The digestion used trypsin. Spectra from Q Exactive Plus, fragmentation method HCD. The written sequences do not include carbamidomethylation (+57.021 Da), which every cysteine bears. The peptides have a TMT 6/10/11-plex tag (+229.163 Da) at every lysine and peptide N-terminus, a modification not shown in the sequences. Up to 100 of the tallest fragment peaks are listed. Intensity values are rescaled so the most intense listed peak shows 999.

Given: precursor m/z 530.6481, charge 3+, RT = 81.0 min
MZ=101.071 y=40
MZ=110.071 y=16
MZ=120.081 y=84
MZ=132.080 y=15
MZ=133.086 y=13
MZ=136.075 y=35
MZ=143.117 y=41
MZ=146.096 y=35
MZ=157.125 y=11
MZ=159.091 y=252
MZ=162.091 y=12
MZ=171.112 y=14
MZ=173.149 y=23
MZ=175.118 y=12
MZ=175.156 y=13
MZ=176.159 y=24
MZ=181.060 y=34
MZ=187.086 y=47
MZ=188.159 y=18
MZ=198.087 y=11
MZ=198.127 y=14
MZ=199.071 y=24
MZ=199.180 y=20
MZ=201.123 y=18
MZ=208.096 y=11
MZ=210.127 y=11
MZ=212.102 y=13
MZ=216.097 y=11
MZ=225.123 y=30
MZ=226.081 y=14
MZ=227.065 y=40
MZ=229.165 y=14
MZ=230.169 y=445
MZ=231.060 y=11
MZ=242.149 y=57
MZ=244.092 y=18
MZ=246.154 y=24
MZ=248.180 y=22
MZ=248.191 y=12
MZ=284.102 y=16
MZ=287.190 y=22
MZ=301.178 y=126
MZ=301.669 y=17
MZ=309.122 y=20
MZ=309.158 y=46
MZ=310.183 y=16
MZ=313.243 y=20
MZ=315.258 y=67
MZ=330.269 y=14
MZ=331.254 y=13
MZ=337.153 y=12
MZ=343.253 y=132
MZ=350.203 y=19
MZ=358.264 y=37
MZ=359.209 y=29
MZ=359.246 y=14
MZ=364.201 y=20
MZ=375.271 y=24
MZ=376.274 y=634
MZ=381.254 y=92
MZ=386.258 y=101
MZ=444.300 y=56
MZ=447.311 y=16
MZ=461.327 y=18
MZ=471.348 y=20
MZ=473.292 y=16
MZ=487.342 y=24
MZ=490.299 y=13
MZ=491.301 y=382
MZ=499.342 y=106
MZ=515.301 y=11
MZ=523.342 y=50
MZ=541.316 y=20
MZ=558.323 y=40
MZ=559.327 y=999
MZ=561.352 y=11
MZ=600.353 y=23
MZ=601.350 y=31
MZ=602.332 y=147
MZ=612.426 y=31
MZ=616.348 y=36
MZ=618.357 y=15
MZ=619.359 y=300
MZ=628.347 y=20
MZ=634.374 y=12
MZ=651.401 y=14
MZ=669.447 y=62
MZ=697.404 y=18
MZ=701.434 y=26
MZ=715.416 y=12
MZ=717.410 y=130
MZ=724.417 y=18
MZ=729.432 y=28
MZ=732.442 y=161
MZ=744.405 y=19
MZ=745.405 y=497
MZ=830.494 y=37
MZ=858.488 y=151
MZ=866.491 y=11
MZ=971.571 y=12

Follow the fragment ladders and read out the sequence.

Precursor: m/z 530.6481; charge: 3+; neutral mass: 1588.922 Da.

We read the y series from the C-terminus, starting from water plus a proton (19.018):
y1 376.274: +357.256 = K(+229.16)
y2 491.301: +115.027 = D
y3 619.359: +128.058 = Q
y4 732.442: +113.083 = L/I
Last y ion to whole peptide (MH+): 857.49 = an unresolved gap

For the b series, read from the N-terminus and start from a proton (1.007):
b1 343.253: +342.246 = L/I with the terminal +229.16
b2 444.300: +101.047 = T
b3 559.327: +115.027 = D
b4 745.405: +186.078 = W
b5 858.488: +113.083 = L/I
b6 971.571: +113.083 = L/I
The gap from the last b ion to the whole peptide (MH+, less water) is 600.35, which corresponds to an unresolved gap

For the matched peptide, ITDWILQDK, the calculated mass is 1588.923 Da. These steps cannot tell L from I.

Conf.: 0.99
Annotated peaks: 559.327 b3; 376.274 y1; 745.405 b4; 230.169 whole tag; 491.301 y2; 619.359 y3; 159.091 Imm-W; 732.442 y4; 858.488 b5; 602.332 y3-17; 343.253 b1; 717.410 a4; 301.178 y3-18(2+); 315.258 a1; 242.149 int. LQ; 444.300 b2; 101.071 Imm-Q; 830.494 a5; 358.264 y1-18; 601.350 y3-18; 246.154 y2(2+); 541.316 b3-18; 244.092 int. QD; 301.669 y3-17(2+); 473.292 y2-18; 310.183 y3(2+); 359.246 y1-17; 715.416 y4-17; 971.571 b6; 216.097 int. QD-28